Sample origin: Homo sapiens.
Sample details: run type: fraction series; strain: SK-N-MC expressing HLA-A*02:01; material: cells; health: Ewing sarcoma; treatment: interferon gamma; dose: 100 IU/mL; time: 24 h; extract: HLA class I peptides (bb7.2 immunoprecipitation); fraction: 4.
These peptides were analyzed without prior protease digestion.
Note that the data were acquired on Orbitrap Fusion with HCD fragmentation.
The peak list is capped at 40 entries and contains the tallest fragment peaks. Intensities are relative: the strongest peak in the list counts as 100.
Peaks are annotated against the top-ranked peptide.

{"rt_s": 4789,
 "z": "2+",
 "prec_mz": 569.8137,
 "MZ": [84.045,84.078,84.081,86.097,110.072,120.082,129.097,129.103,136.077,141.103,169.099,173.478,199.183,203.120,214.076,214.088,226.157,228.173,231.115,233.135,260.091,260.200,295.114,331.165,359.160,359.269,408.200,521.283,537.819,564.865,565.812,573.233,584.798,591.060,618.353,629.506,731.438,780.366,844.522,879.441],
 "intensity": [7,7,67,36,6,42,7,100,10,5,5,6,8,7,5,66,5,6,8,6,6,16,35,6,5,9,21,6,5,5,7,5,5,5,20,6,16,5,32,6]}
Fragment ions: 260.200 (y2), 359.269 (y3), 618.353 (y6), 731.438 (y7), 844.522 (y8), 295.114 (b2), 408.200 (b3), 521.283 (b4), 780.366 (b7), 879.441 (b8), 231.115 (b2-CH4SO), 537.819 (prec-CH4SO²⁺), 260.091 (internal GSD), 359.160 (internal GSDV), 84.081 (immonium K-NH3), 86.097 (immonium L/I), 120.082 (immonium F)
Proposed sequence: FM(ox)LIGSDVKL (high, 99%)
Modified residues: oxidation on M2
Chemical formula: C52H87N11O15S
Calculated mass: 1137.6104 Da
Mass error: +2.2 ppm
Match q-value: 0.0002
Protein: Tetratricopeptide repeat protein 28 (TTC28, Q96AY4)
Residues: 1708-1717
Organism: Homo sapiens
Stretches of unproven order: F1-M2, G5-D7, K9-L10